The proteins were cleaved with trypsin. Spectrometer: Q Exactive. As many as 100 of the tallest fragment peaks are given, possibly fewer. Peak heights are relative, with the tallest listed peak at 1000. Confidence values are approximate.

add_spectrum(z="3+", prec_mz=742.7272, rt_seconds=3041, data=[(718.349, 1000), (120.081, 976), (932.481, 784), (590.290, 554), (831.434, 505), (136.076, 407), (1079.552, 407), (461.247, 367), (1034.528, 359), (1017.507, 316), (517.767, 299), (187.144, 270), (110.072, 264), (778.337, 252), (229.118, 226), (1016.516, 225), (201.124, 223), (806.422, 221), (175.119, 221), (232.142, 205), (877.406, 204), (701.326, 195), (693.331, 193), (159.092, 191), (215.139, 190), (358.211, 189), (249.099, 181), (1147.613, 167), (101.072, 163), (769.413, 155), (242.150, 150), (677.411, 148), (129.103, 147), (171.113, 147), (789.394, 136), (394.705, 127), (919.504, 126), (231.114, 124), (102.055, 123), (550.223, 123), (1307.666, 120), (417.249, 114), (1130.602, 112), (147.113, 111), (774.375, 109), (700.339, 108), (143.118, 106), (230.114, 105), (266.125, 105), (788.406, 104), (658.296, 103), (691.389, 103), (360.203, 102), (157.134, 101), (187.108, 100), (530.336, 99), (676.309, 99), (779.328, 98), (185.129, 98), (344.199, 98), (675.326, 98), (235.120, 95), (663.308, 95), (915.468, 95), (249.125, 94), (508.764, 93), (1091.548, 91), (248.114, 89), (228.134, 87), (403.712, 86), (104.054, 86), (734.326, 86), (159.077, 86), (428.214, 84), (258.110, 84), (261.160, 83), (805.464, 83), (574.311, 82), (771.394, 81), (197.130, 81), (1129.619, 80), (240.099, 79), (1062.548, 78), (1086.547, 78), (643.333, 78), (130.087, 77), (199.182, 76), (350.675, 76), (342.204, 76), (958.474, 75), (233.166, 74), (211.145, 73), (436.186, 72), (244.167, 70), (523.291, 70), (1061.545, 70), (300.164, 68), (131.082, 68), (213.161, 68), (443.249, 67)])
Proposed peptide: QHPTQTLLDLFTIQETQGR - 99%
Modified residues: none
Elemental formula: C97H156N28O32
Matched intensity: 70%
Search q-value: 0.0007
Observed mass: 2225.160 Da
Peptide ends: one end was not made by the enzyme
Annotated peaks:
718.349  y6
120.081  imm(F)
932.481  y8
590.290  y5
831.434  y7
1079.552  y9
461.247  y4
1034.528  b9
1017.507  b9-NH3
517.767  b9²⁺
187.144  int(TL-CO)
110.072  imm(H)
229.118  int(LD)
1016.516  b9-H2O
201.124  int(LD-CO)
806.422  b7
175.119  y1
232.142  y2
701.326  y6-NH3
693.331  b6
215.139  int(TL)
249.099  b2-NH3
1147.613  b10
101.072  a1
242.150  int(IQ)
789.394  b7-NH3
394.705  b7-H2O²⁺
919.504  b8
231.114  int(FT-H2O)
102.055  imm(E)
1307.666  y11
700.339  y6-H2O
230.114  int(TQ)
266.125  b2
788.406  b7-H2O
360.203  y3
676.309  b6-NH3
675.326  b6-H2O
235.120  int(HP)
249.125  int(FT)
508.764  b9-H2O²⁺
248.114  b2-H2O
403.712  b7²⁺
428.214  int(PTQT)
258.110  int(QE)
261.160  int(LF)
574.311  b10²⁺
197.130  int(TL-H2O)
240.099  int(QE-H2O)
1062.548  y9-H2O isotope
350.675  y6-H2O²⁺
342.204  int(LLD)
233.166  int(LF-CO)
1061.545  y9-H2O
443.249  int(TLLD)